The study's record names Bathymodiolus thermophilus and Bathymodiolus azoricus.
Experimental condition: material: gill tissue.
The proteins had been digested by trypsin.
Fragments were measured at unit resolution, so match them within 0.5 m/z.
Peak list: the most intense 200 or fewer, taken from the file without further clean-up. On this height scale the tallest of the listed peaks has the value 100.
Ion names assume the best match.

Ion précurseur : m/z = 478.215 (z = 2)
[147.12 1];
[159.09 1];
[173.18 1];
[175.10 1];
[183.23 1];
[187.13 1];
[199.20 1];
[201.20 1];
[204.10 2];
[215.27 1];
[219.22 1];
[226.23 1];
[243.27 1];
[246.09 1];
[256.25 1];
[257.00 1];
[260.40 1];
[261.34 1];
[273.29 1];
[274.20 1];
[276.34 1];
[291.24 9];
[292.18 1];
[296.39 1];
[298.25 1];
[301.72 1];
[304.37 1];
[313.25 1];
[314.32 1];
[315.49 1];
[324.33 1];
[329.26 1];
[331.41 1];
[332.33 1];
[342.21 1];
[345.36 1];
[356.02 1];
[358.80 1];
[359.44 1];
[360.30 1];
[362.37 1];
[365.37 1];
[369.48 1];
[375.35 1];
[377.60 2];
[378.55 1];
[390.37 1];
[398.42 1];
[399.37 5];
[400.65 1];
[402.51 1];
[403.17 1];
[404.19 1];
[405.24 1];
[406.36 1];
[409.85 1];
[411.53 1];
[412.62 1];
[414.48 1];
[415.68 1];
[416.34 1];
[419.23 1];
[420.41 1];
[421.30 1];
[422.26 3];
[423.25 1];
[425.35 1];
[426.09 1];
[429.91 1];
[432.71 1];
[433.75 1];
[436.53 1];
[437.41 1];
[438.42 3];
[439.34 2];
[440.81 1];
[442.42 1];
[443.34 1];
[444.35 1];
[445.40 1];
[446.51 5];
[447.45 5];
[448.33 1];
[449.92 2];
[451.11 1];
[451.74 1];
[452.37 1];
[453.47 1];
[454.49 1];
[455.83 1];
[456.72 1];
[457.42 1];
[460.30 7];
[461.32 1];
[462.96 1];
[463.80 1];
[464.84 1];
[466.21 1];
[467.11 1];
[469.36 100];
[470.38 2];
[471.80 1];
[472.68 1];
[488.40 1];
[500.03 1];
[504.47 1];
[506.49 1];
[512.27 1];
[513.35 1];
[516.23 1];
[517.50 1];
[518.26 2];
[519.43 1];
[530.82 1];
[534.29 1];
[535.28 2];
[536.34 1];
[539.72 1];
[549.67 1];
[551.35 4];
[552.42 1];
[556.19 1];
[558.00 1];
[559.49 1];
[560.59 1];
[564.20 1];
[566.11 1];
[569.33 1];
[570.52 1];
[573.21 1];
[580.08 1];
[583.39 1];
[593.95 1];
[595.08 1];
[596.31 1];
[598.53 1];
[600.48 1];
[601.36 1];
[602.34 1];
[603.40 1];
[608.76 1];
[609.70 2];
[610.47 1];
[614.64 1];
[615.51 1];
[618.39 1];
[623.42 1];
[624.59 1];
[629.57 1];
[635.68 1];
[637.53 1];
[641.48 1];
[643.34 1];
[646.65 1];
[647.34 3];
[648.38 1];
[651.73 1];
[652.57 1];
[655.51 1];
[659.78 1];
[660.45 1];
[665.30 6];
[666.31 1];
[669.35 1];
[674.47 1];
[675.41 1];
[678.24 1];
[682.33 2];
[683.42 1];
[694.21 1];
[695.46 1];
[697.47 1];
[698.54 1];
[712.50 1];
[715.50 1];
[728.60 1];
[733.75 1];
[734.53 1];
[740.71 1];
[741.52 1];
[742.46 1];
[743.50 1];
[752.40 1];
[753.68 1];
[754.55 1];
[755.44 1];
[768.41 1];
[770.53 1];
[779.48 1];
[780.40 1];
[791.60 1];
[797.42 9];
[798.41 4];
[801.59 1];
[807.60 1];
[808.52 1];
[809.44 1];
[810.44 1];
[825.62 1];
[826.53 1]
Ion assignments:
- 291.24: y3+ +SGK
- 422.26: y4+ +M
- 682.33: y6+ +M[Oxidation]L
- 797.42: y7+ +D
- 399.37: y7++
- 449.92: y8++ +T
- 647.34: b6-H2O+
- 469.36: p-H2O++
- 423.25: y4+ isotope
- 648.38: b6-H2O+ isotope
- 683.42: y6+ isotope
- 798.41: y7+ isotope
Rank 1: GTDM[Oxidation]LMSGK (fair) or GTDMLM[Oxidation]SGK (speculative)